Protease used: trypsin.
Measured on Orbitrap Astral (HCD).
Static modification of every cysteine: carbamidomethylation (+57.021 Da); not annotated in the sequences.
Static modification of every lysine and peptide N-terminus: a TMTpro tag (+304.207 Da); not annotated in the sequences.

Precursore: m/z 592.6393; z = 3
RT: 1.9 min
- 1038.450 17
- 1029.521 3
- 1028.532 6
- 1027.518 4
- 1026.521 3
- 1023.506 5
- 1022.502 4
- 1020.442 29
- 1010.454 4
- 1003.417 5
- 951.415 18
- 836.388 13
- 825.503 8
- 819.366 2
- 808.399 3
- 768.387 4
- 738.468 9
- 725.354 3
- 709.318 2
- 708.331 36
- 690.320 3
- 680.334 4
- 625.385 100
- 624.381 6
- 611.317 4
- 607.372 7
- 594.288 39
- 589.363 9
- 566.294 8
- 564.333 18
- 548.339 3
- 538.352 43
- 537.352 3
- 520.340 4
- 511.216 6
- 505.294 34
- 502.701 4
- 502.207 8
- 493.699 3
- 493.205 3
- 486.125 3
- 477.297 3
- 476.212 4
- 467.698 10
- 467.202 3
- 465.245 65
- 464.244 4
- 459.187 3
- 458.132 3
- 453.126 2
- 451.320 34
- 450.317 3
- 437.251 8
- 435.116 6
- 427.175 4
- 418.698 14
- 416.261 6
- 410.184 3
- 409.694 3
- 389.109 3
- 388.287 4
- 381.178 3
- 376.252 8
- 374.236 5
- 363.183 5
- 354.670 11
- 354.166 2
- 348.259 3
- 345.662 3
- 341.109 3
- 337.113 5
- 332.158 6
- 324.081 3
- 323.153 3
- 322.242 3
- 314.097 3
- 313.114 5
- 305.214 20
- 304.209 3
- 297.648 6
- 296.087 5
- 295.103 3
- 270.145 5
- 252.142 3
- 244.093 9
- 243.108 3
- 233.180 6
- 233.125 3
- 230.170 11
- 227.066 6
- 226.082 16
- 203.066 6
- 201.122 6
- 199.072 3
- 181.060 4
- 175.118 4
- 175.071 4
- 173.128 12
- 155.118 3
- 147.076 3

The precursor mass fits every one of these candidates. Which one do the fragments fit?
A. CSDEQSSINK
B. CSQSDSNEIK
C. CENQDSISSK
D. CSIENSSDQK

The peptide is CENQDSISSK (C).

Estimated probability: 0.99
Fragment assignments:
- y3, 625.385
- b1, 465.245
- y2, 538.352
- b2, 594.288
- b3, 708.331
- y1, 451.320
- b6-H2O, 1020.442
- intact tag, 305.214
- b5, 951.415
- b6, 1038.450
- int EN-H2O, 226.082
- b4, 836.388
- int SI-CO, 173.128
- int EN, 244.093
- y4, 738.468
- y5, 825.503
- a2, 566.294
- a1, 437.251
- y3-H2O, 607.372
- int DS, 203.066
- int SI, 201.122
- a3, 680.334
- a6, 1010.454
- y2-H2O, 520.340
- int SS, 175.071
- a4, 808.399
- b3-H2O, 690.320
- int NQ, 243.108
- int SS-CO, 147.076
- b4-NH3, 819.366